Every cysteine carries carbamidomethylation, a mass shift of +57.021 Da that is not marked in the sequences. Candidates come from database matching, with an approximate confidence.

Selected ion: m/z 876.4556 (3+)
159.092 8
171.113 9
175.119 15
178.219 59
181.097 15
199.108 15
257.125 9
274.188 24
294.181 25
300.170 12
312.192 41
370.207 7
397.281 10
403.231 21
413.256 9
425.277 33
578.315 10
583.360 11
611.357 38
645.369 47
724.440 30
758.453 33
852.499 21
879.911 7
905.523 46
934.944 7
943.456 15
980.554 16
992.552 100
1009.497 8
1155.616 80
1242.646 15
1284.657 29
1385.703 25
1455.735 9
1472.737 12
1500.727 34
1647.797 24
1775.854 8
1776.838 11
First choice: VLCLWRRNGSETQLNKFYTK(+114.04)
Confidence in the match: 40%
Runners-up: VLCLWRRNGSETQLNK(+114.04)FYTK, 20%
What each peak is for the first candidate:
imm. W 159.092
b9++ 578.315
b9 1155.616
b10 1242.646
y10 1385.703
b12 1472.737

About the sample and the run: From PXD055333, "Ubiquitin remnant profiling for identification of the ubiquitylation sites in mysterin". Sample species: Homo sapiens. Peptides were generated by digestion with trypsin. The measurements used Orbitrap Fusion Lumos as the mass spectrometer and HCD for fragmentation.